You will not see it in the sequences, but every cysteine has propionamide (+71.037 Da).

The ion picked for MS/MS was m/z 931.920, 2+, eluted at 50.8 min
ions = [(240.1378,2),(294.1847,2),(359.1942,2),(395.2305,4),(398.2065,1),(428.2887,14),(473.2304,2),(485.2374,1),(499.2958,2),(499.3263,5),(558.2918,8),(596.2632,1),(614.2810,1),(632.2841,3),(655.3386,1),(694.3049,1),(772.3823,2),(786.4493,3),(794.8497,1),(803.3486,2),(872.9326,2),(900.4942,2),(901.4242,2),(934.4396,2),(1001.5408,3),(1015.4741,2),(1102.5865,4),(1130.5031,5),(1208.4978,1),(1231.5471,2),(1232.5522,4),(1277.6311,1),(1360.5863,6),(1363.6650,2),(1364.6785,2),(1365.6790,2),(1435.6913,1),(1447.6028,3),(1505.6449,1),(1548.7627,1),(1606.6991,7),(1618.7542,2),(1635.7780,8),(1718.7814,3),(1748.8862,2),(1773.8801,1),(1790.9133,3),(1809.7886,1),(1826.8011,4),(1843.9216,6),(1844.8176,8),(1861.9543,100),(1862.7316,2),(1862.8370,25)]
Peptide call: GSLTGSETDNEDVYTFK
Chance of being right: 0.99
Next best: none
Modifications: none
Matched intensity: 28%
Protein match: GRB2-associated-binding protein 2 (GAB2, Q9UQC2)
Species: Homo sapiens
Precursor neutral mass: 1861.825 Da
Stretches of unproven order: G1-S2, D12-V13, F16-K17
Assignments: [(240.14, "b3-H2O"), (294.18, "y2"), (359.19, "b4"), (395.23, "y3"), (398.21, "b5-H2O"), (485.24, "b6-H2O"), (558.29, "y4"), (614.28, "b7-H2O"), (632.28, "b7"), (772.38, "y6"), (794.85, "y14-NH3++"), (803.35, "y14++"), (901.42, "y7"), (1015.47, "y8"), (1130.50, "y9"), (1231.55, "y10"), (1360.59, "y11"), (1447.60, "y12"), (1718.78, "y15"), (1862.84, "p")]

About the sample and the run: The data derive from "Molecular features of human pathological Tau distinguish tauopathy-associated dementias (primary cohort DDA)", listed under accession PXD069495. Species: Homo sapiens. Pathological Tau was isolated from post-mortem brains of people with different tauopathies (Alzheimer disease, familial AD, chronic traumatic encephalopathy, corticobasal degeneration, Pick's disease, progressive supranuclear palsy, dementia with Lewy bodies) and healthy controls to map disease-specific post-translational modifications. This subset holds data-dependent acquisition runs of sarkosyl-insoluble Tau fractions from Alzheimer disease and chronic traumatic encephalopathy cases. The peptides come from proteins digested with trypsin. Mass spectrometer: timsTOF Pro.